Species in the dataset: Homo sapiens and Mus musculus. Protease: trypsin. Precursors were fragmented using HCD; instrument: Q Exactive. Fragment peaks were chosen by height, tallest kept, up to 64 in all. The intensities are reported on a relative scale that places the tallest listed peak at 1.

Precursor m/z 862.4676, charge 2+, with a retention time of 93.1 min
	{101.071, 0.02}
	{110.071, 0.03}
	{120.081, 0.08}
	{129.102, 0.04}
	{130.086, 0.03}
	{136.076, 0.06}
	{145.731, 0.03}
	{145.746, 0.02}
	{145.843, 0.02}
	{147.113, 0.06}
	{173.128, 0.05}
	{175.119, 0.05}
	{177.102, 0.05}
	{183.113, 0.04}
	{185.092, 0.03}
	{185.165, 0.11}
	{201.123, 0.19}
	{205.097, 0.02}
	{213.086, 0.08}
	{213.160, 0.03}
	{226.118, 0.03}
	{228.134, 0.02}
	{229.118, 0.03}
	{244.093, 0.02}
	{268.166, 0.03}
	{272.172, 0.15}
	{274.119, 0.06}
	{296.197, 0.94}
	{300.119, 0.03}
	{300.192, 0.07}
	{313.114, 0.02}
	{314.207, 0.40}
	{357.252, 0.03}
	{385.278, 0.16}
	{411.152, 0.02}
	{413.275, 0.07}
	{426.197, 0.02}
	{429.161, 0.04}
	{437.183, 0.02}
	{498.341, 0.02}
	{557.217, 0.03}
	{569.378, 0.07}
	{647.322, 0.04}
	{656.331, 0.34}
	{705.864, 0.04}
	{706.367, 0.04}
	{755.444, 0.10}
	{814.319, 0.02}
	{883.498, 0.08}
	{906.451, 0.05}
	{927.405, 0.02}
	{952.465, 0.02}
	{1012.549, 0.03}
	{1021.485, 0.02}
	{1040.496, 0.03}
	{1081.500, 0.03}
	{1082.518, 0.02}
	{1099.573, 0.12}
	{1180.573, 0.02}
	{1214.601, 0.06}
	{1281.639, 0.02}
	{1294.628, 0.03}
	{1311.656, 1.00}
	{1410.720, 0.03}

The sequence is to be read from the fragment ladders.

Neutral mass 1722.921 Da (precursor m/z 862.4676, 2+).

y-ion series, C-terminus onward, starting at 19.018 (water plus a proton):
y1 175.119: +156.101 = R
y2 272.172: +97.053 = P
y4 498.341: +226.169 = possibly L/I + L/I
y5 569.378: +71.037 = A
y(n) 755.444: +186.066 = maybe W, or A + D, or E + G; order not shown
y(n) 883.498: +128.054 = Q
y(n) 1012.549: +129.051 = E
y(n) 1099.573: +87.024 = S
y(n) 1214.601: +115.028 = D
y(n) 1311.656: +97.055 = P
y(n) 1410.720: +99.064 = V
Step from the last y ion to MH+: 313.21 = a stretch that the mass alone does not identify

Starting from a proton (1.007), the b series reads from the N-terminus:
b2 201.123: +200.116 = maybe L/I + S, or T + V; order not shown
b3 314.207: +113.084 = L/I
b4 413.275: +99.068 = V

Sequence with mass gaps: [200.116]LVPDSEQ[186.066]A[226.169]PR. Leu and Ile weigh the same, so both are written L.

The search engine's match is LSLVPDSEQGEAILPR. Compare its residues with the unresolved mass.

- LS: calculated 200.116, observed 200.116
- GE: calculated 186.064, observed 186.066
- IL: calculated 226.168, observed 226.169
Calculated mass 1722.915 Da; observed 1722.921 Da.

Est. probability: 99%
Peak identities:
101.07,imm Q
173.13,a2
175.12,y1
183.11,b2-H2O
185.09,int(PD-CO)
185.17,int(LV-CO)
201.12,b2
213.09,int(PD)
213.16,int(LV)
272.17,y2
296.20,b3-H2O
300.12,int(PDS)
300.19,int(SLV)
314.21,b3
385.28,a4
413.28,b4
429.16,int(PDSE)
498.34,y4
557.22,int(PDSEQ)
569.38,y5
647.32,y12-H2O(2+)
656.33,y12(2+)
705.86,y13(2+)
706.37,y13(2+) iso1
755.44,y7
883.50,y8
952.47,b9-NH3
1012.55,y9
1099.57,y10
1214.60,y11
1294.63,y12-NH3
1311.66,y12
1410.72,y13